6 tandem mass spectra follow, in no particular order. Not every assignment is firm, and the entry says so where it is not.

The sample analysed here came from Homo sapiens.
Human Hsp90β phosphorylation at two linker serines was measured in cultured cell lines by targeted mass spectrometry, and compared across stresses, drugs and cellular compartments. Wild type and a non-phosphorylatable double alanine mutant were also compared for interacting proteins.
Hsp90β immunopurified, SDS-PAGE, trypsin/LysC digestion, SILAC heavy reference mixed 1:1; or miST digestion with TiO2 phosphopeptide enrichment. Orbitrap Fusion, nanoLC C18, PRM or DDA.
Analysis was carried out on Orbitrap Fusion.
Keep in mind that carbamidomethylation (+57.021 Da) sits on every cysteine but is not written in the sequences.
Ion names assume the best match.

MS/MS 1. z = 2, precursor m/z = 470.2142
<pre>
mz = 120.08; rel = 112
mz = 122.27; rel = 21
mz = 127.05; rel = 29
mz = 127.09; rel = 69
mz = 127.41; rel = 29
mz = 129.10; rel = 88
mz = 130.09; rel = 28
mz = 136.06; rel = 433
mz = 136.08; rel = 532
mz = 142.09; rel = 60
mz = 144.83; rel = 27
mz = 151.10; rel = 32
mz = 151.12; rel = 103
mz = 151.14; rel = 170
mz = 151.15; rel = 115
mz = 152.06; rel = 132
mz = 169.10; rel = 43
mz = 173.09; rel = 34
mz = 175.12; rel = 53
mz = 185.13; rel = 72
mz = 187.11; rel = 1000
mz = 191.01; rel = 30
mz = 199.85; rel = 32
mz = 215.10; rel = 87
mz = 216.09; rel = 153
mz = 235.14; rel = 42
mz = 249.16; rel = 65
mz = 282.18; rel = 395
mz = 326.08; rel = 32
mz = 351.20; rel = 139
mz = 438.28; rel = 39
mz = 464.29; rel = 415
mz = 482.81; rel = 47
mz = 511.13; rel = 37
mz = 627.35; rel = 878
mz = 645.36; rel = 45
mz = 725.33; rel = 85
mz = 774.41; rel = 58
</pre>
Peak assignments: 185.13 = y1+ +R(+10) | 282.18 = y2+ +P | 725.33 = y5+ +YLS(ph) | 215.10 = b2+ +DV | 351.20 = y3-H3PO4+ | 464.29 = y4-H3PO4+ | 627.35 = y5-H3PO4+ | 187.11 = a2+ | 136.08 = immonium Y
Top hit: DVYLS(ph)PR(+10), probability 99%
Modifications: phosphorylation on S5 and a heavy SILAC label on R7
Error: +0.0 ppm
Residues the ladder does not order: D1-V2, Y3-S5

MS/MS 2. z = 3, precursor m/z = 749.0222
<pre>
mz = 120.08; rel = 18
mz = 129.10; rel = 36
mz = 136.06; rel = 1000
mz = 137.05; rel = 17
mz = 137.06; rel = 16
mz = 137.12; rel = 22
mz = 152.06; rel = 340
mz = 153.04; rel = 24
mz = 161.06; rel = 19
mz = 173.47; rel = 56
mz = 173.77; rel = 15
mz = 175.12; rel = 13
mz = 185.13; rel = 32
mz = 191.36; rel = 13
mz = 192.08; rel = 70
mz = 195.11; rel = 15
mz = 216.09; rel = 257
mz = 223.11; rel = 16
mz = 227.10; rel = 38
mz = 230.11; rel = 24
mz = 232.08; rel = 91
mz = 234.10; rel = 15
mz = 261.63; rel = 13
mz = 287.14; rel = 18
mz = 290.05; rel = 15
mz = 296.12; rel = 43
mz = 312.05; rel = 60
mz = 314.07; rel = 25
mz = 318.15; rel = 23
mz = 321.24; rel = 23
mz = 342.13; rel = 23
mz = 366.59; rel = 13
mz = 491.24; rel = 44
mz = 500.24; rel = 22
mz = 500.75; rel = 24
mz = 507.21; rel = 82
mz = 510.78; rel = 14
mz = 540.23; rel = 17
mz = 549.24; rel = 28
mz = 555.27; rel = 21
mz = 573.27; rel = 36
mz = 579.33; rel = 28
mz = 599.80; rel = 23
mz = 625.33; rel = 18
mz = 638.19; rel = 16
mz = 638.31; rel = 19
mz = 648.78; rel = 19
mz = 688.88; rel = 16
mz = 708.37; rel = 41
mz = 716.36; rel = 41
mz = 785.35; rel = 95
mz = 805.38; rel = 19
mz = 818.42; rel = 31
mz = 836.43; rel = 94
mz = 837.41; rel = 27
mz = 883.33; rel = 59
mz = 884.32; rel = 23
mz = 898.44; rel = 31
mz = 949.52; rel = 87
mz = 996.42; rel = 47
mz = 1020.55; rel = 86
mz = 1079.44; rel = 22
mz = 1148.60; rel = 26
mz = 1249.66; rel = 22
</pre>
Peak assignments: 185.13 = y1+ +R(+10) | 321.24 = y2+ +K(+8) | 579.33 = y4+ +EE | 708.37 = y5+ +E | 836.43 = y6+ +Q | 949.52 = y7+ +I | 1020.55 = y8+ +A | 510.78 = y8++ | 1249.66 = y10+ +TQ | 625.33 = y10++ | 883.33 = b7+ | 996.42 = b8+ +I | 549.24 = b9++ +T | 648.78 = b11++ +QA | 818.42 = y6-H2O+ | 573.27 = b5-H3PO4+ | 287.14 = b5-H3PO4++ | 785.35 = b7-H3PO4+ | 898.44 = b8-H3PO4+ | 1079.44 = b9-H2O+ | 500.24 = b9-H3PO4++ | 540.23 = b9-H2O++ | 599.80 = b11-H3PO4++ | 716.36 = parent-H3PO4+++ | 500.75 = b9-H3PO4++ iso1 | 884.32 = b7+ iso1
Top hit: R(+10)SYSS(ph)PDITQAIQEEEK(+8)R(+10), probability 70% or R(+10)SYS(ph)SPDITQAIQEEEK(+8)R(+10), probability 20% or R(+10)S(ph)YSSPDITQAIQEEEK(+8)R(+10), probability 10%
Positional isomers that this scan does not fully resolve.

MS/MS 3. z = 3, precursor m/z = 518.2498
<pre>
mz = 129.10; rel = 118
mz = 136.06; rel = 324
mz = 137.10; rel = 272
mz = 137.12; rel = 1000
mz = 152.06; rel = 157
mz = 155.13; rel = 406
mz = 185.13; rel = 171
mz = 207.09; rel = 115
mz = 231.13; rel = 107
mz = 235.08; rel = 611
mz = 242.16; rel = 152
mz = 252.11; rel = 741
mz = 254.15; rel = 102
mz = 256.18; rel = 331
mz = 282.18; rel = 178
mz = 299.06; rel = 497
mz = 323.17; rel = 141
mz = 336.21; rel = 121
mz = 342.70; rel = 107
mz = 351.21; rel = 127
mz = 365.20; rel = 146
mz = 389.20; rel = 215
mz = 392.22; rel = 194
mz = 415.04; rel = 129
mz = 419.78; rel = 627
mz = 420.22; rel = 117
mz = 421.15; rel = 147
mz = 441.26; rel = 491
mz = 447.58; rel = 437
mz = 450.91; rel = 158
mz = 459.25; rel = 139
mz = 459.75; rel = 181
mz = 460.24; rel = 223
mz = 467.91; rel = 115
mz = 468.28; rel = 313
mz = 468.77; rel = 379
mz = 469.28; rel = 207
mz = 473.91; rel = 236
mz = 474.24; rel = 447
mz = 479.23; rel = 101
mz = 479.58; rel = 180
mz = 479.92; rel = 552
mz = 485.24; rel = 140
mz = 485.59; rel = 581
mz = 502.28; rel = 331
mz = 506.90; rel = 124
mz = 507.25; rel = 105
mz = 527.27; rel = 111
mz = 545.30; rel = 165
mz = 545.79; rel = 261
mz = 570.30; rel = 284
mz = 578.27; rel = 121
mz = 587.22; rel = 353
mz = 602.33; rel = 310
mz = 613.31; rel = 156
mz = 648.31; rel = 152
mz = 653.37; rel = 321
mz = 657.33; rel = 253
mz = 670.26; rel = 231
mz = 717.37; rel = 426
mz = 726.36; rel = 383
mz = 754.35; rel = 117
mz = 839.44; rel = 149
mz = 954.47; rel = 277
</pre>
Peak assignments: 155.13 = y1+ +K(+8) | 256.18 = y2+ +T | 441.26 = y4+ +GQ | 570.30 = y5+ +E | 657.33 = y6+ +S | 252.11 = b2+ +NH | 365.20 = b3+ +L | 137.12 = y1-H2O+ | 726.36 = y7-H3PO4+ | 839.44 = y8-H3PO4+ | 420.22 = y8-H3PO4++ | 954.47 = y9-H3PO4+ | 545.79 = y10-H3PO4++ | 602.33 = y11-H3PO4++ | 235.08 = b2-NH3+ | 485.59 = parent-H3PO4+++ | 502.28 = int. HLK(+8)D
Top hit: NHLK(+8)DLS(ph)SEGQTK(+8), probability 95% or NHLK(+8)DLSS(ph)EGQTK(+8), probability 5%
Positional isomers that this scan does not fully resolve.
Modifications: a heavy SILAC label on K4, phosphorylation on S7 and a heavy SILAC label on K13
Error: +0.7 ppm
Residues the ladder does not order: N1-H2, K4-S7, G10-Q11

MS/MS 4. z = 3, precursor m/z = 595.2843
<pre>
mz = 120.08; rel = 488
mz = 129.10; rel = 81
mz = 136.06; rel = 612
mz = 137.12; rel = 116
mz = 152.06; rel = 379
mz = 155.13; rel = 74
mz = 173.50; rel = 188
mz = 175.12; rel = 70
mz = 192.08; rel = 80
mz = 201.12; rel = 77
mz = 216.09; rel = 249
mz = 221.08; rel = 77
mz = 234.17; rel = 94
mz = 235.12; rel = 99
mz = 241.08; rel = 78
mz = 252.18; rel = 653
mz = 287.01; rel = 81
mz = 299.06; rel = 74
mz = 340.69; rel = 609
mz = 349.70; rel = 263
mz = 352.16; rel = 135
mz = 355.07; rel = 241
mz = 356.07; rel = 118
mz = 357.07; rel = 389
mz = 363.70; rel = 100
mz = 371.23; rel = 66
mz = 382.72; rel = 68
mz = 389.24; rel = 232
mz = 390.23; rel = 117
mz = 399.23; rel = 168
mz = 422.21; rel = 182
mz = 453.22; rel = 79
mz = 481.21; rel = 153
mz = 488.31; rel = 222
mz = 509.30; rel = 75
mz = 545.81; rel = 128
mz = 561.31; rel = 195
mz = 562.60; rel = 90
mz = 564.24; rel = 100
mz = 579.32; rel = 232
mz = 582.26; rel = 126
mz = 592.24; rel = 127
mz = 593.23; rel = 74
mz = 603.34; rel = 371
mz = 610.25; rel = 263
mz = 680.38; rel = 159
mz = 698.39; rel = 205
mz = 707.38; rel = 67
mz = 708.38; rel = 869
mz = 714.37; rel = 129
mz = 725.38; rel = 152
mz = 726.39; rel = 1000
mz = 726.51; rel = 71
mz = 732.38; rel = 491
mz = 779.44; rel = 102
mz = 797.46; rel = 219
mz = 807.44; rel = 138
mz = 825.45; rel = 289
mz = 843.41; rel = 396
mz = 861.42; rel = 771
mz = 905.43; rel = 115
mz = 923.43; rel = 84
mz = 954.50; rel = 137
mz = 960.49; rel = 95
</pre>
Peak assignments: 155.13 = y1+ +K(+8) | 252.18 = y2+ +P | 389.24 = y3+ +H | 488.31 = y4+ +V | 603.34 = y5+ +D | 732.38 = y6+ +E | 861.42 = y7+ +E | 960.49 = y8+ +V | 923.43 = b7+ | 137.12 = y1-H2O+ | 234.17 = y2-H2O+ | 371.23 = y3-H2O+ | 714.37 = y6-H2O+ | 843.41 = y7-H2O+ | 422.21 = y7-H2O++ | 579.32 = b5-H3PO4+ | 726.39 = b6-H3PO4+ | 363.70 = b6-H3PO4++ | 825.45 = b7-H3PO4+ | 905.43 = b7-H2O+ | 453.22 = b7-H2O++ | 954.50 = b8-H3PO4+ | 582.26 = b9-H2O++ | 235.12 = int. HP | 352.16 = int. DVH | 481.21 = int. EDVH | 120.08 = immonium F
Top hit: ETR(+10)IS(ph)FVEEDVHPK(+8), probability 90% or ET(ph)R(+10)ISFVEEDVHPK(+8), probability 10%
Positional isomers that this scan does not fully resolve.
Modifications: a heavy SILAC label on R3, phosphorylation on S5 and a heavy SILAC label on K14
Error: +0.1 ppm
Residues the ladder does not order: E1-F6

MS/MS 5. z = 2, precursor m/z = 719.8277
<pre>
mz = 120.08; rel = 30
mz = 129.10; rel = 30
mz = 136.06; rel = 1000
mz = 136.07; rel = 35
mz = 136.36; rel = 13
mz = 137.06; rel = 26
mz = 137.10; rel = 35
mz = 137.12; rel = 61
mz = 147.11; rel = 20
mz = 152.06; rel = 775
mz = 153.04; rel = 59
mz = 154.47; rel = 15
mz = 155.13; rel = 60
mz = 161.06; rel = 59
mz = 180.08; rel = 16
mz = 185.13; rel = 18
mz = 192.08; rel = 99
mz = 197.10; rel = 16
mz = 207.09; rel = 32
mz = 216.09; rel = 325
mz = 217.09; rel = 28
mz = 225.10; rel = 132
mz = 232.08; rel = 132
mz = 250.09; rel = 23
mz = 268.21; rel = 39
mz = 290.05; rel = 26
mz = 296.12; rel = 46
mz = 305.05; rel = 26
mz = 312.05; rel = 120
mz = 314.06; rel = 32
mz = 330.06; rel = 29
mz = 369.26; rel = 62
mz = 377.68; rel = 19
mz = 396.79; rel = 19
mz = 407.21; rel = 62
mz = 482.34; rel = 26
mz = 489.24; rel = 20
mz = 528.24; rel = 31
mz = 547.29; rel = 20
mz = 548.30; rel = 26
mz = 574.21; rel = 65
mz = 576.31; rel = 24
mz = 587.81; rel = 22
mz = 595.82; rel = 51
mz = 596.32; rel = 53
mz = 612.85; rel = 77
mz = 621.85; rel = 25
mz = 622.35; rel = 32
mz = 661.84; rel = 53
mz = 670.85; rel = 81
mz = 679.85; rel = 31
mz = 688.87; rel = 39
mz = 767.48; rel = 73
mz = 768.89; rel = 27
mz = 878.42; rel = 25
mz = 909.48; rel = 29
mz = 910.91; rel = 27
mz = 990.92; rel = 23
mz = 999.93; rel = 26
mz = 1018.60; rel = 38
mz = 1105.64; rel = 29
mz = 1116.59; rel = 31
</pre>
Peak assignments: nothing assigned
Top hit: no reliable match

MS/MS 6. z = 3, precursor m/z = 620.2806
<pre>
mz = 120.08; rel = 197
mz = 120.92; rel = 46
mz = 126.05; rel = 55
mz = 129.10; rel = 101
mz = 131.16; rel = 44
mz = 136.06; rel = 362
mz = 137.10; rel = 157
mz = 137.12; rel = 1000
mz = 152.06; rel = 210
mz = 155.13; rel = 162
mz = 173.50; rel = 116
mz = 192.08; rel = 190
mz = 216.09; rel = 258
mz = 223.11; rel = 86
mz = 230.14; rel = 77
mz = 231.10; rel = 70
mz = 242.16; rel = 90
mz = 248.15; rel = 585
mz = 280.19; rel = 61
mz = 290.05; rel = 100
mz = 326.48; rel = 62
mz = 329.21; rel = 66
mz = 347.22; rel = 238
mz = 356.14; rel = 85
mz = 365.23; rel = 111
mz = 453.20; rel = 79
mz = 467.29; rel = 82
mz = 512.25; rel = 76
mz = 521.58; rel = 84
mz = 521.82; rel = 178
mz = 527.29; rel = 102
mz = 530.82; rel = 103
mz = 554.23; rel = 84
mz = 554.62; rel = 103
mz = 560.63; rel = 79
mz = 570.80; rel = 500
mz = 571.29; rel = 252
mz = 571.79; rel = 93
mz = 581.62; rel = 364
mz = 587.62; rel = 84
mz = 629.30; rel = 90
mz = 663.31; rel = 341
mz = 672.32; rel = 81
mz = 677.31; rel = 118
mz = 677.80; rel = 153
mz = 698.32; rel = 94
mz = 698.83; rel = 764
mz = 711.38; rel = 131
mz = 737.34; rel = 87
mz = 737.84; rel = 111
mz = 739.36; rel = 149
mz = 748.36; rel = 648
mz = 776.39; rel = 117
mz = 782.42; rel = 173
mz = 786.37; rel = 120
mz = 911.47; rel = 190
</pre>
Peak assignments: 155.13 = y1+ +K(+8) | 242.16 = y2+ +S | 711.38 = y6+ | 782.42 = y7+ +A | 911.47 = y8+ +E | 571.29 = y10++ +TE | 365.23 = b3+ +EK(+8)V | 137.12 = y1-H2O+ | 512.25 = y9-NH3++ | 663.31 = y12-H3PO4++ | 698.83 = y13-H3PO4++ | 748.36 = y14-H3PO4++ | 248.15 = b2-H2O+ | 347.22 = b3-H2O+ | 587.62 = parent-H3PO4+++ | 571.79 = y10++ iso1
Top hit: EK(+8)VAS(ph)DTEEADR(+10)TSSK(+8), probability 95% or EK(+8)VASDT(ph)EEADR(+10)TSSK(+8), probability 5%
Positional isomers that this scan does not fully resolve.
Modifications: a heavy SILAC label on K2, phosphorylation on S5, a heavy SILAC label on R12 and a heavy SILAC label on K16
Error: -0.2 ppm
Residues the ladder does not order: E1-V3, A4-D6, T7-E8, D11-S14